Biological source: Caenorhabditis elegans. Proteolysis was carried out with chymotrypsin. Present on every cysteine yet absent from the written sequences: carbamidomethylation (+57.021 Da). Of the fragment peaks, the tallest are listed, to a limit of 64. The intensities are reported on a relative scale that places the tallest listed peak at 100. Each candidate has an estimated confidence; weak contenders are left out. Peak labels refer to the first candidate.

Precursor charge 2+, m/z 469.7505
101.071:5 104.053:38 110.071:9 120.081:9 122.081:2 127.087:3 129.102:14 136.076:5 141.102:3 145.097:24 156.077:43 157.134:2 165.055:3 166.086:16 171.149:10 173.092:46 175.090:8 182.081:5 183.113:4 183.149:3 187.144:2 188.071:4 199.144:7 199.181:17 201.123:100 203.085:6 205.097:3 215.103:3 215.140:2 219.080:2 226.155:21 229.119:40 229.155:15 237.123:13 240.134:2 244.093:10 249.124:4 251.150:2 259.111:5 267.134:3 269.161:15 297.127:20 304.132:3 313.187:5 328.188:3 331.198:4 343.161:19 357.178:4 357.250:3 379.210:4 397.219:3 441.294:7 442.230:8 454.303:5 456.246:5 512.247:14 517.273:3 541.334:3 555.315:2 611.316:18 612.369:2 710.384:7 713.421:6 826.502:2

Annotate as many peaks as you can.
mz,ion
101.071,imm(Q)
110.071,imm(H)
156.077,y1
201.123,a2
229.119,b2
251.150,y2-H2O
269.161,y2
328.188,b3
343.161,int. VDQ
357.178,int. DQI
379.210,y3-H2O
397.219,y3
442.230,int. VVDQ
456.246,int. VDQI
512.247,y4
611.316,y5
710.384,y6

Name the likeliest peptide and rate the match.
DLVVDQIH
Match probability: 0.99

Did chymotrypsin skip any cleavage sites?
Missed after L2; count 1.